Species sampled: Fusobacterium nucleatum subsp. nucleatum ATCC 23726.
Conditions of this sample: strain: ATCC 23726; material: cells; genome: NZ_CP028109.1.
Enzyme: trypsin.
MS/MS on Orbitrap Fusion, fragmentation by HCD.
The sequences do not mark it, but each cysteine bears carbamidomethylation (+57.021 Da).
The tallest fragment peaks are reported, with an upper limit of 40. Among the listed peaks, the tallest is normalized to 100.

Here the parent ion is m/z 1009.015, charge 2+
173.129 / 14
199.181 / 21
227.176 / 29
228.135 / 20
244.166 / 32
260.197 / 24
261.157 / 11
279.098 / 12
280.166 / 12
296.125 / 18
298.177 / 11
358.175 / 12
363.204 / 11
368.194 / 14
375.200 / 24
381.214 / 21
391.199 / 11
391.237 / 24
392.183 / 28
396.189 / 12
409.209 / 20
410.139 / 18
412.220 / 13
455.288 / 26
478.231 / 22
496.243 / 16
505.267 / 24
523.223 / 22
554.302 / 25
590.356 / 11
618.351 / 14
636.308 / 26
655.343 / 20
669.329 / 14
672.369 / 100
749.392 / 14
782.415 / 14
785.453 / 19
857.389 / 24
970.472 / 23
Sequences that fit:
1) EPSLSFVDSGNVLPSINNK (confidence 0.60)
Measured neutral mass: 2016.015 Da
Fragment assignments:
261.16	y2
280.17	PSL-H2O internal
296.13	b3-H2O
298.18	PSL internal
358.18	y3-NH3
375.20	y3
409.21	b4-H2O
412.22	PSIN internal
496.24	b5-H2O
655.34	y6-NH3
672.37	y6
785.45	y7
857.39	b8-H2O